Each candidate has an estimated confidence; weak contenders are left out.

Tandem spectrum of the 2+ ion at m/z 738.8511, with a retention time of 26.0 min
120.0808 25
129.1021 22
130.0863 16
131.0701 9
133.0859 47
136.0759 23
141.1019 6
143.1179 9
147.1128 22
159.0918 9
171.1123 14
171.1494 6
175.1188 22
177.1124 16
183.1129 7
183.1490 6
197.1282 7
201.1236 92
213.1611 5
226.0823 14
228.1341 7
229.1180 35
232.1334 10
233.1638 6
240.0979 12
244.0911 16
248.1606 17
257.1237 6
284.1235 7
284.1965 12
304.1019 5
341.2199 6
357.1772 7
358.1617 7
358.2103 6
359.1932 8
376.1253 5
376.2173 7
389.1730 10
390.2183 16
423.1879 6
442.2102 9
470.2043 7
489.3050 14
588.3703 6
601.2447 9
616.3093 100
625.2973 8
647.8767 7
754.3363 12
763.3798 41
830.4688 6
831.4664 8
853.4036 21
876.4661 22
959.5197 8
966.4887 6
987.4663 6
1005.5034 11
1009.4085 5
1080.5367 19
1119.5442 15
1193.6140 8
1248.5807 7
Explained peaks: 120.0808 F immonium; 129.1021 y1-H2O; 130.0863 y1-NH3; 147.1128 y1; 159.0918 W immonium; 201.1236 a2; 226.0823 int EN-H2O; 229.1180 b2; 244.0911 int EN; 284.1235 int PEG; 357.1772 int LEN; 358.1617 b3; 358.2103 int LFP; 390.2183 y3; 470.2043 int PEGW; 601.2447 b5; 616.3093 y5; 763.3798 y6; 876.4661 y7; 1005.5034 y8; 1119.5442 y9; 1248.5807 y10
Suggested sequence: DLENELFPEGWK
Conf.: 99%
PTMs: none
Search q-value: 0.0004
Measured neutral mass: 1475.688 Da
Residues whose order the peaks leave open: D1-L2, P8-E9, G10-W11

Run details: Proteins were digested with trypsin. Note that the data were acquired on Q Exactive HF with HCD fragmentation.